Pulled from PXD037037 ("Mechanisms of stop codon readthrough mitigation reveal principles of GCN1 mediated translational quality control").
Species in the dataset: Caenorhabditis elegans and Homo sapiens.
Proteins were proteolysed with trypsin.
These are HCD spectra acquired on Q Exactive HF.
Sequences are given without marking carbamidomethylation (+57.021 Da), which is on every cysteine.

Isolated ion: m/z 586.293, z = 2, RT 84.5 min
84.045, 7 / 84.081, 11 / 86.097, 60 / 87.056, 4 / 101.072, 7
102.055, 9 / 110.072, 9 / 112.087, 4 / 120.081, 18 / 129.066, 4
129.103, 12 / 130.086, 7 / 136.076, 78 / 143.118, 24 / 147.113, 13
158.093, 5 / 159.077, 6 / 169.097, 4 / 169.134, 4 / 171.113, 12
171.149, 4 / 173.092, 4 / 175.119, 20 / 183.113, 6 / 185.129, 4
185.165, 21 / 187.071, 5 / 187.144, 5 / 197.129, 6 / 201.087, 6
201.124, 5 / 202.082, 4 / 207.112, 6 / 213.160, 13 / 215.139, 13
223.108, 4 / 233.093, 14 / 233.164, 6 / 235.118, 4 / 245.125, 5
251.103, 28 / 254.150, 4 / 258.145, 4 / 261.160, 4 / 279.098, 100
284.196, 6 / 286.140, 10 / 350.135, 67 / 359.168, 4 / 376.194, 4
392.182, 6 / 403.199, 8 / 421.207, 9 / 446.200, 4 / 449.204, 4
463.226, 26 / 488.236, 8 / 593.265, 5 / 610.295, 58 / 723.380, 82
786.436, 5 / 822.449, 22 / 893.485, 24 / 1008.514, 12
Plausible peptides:
  YDAVLFSNSR, probability 99%
Elemental formula: C52H78N14O17
Theoretical neutral mass: 1170.5669 Da
Matched intensity: 79%
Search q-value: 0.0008
Protein's organism: Caenorhabditis elegans
Precursor neutral mass: 1170.571 Da
Stretches of unproven order: N8-S9
Peak labels: 279.098 b2 | 723.380 y6 | 136.076 immonium Y | 350.135 b3 | 86.097 immonium L/I | 610.295 y5 | 251.103 a2 | 463.226 y4 | 893.485 y8 | 143.118 internal AV-CO | 822.449 y7 | 185.165 internal VL-CO | 175.119 y1 | 120.081 immonium F | 213.160 internal VL | 1008.514 y9 | 171.113 internal AV | 286.140 internal DAV | 421.207 a4 | 284.196 internal AVL | 159.077 internal DA-CO | 233.164 internal LF-CO | 187.071 internal DA | 245.125 y2-NH3 | 593.265 y5-NH3 | 158.093 y1-NH3 | 376.194 y3 | 261.160 internal LF | 202.082 internal SN | 112.087 immonium R-NH3 | 446.200 y4-NH3 | 87.056 immonium N | 359.168 y3-NH3 | 449.204 b4